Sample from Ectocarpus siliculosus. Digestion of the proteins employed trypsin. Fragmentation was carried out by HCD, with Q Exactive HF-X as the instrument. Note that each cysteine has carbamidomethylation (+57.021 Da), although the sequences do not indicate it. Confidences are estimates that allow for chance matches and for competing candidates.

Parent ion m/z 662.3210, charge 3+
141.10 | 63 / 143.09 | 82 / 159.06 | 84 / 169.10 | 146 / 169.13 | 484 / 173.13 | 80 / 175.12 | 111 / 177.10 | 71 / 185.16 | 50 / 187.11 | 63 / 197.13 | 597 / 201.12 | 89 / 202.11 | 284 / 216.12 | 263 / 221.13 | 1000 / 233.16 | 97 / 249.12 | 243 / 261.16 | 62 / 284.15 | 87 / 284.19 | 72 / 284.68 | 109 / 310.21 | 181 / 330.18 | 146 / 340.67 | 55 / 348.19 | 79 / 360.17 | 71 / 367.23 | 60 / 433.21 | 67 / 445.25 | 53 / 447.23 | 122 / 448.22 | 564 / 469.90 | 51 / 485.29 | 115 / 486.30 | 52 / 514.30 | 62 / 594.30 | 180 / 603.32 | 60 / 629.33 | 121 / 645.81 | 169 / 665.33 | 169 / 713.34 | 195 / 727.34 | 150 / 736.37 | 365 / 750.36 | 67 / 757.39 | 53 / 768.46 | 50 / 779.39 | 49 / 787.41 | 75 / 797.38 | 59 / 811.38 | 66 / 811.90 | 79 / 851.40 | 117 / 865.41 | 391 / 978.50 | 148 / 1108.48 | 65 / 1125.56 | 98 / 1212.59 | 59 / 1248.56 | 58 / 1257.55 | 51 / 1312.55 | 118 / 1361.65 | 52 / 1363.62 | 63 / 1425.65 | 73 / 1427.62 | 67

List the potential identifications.
1. TFPVIGFDQETM[Oxidation]RYPAP (confidence 0.99)

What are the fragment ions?
187.11 (y2) | 284.15 (y3) | 447.23 (y4) | 603.32 (y5) | 750.36 (y6) | 851.40 (y7) | 1427.62 (y12) | 249.12 (b2) | 445.25 (b4) | 169.10 (y2-H2O) | 787.41 (y7-CH4SO) | 1363.62 (y12-CH4SO) | 811.38 (y14-H2O++) | 221.13 (a2) | 310.21 (int. PVI) | 367.23 (int. PVIG) | 433.21 (int. IGFD) | 514.30 (int. PVIGF)

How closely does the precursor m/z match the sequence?
Expected m/z 662.3206; deviation +0.6 ppm.

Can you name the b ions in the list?
b2 and b4.

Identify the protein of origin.
Serine hydroxymethyltransferase (SHMT2, D8LUA3), residues 475 to 491.

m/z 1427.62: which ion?
The annotation at m/z 1427.62 is y12, which stands for the last 12 residues (GFDQETMRYPAP), charge 1+.